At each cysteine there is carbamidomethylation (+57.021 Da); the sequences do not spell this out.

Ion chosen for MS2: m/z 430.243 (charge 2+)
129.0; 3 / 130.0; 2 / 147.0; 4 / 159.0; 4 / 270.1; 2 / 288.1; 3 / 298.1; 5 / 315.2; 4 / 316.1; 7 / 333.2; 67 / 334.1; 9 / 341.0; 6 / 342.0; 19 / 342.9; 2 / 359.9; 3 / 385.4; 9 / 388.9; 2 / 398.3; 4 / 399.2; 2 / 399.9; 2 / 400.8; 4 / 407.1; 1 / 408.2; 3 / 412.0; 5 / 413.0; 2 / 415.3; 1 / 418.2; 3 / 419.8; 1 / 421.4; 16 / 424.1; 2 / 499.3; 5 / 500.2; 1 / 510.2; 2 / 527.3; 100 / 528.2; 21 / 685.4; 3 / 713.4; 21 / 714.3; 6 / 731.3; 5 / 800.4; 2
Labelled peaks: 147.0 (y1 +K); 333.2 (y2 +W); 398.3 (b4); 527.3 (b5 +E); 713.4 (b6 +W); 315.2 (y2-H2O); 316.1 (y2-NH3); 510.2 (b5-NH3); 499.3 (a5); 421.4 (precursor-H2O++); 159.0 (imm W); 528.2 (b5 iso1); 714.3 (b6 iso1)
Peptide matches: {"RLGAEWK": 0.60}
Measured neutral mass: 858.471 Da

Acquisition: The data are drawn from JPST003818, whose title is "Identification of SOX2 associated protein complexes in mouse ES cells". Species of origin: Mus musculus. Recorded for this sample: strain: E14 embryonic stem cells; material: whole-cell extract; genotype: stable expression of Flag-HA-tagged SOX2; treatment: pull-down bait: Flag-HA-SOX2; extract: tandem affinity purification (anti-Flag M2, anti-HA), SDS-PAGE gel band. Proteins were proteolysed with trypsin. Data were collected on LTQ Orbitrap Velos Pro. Low-resolution MS/MS; allow 0.5 m/z on fragment masses.